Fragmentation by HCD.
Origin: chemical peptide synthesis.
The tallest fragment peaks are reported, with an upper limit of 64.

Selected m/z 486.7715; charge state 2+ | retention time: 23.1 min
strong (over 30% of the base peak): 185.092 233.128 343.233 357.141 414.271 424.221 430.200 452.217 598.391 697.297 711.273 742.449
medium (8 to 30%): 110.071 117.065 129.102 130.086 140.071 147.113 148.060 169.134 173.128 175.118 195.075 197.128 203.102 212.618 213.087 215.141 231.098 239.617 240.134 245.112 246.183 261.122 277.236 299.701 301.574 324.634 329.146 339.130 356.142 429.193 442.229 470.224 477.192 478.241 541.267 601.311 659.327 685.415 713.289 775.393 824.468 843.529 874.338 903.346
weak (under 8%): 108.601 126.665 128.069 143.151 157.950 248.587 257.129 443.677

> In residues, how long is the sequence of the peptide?
Number of residues: 10.

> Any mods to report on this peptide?
No.

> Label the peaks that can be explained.
147.113 [y1 +K], 246.183 [y2 +V], 343.233 [y3 +P], 414.271 [y4 +A], 598.391 [y6 +IA], 299.701 [y6 2+], 685.415 [y7 +S], 742.449 [y8 +G], 231.098 [b2 +ET], 129.102 [y1-H2O], 130.086 [y1-NH3], 213.087 [b2-H2O], 357.141 [b4-H2O], 470.224 [b5-H2O], 541.267 [b6-H2O], 203.102 [a2], 169.134 [int(PV-CO)], 197.128 [int(PV)], 240.134 [int(AAP)]

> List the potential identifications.
  ETGSIAAPVK, very high, 99%

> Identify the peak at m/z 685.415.
The ion observed at m/z 685.415 is y7. It represents the last 7 residues (SIAAPVK), charge 1+.

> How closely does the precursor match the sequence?
m/z calculated: 486.7717. Resulting error: -0.3 ppm.

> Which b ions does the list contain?
b2.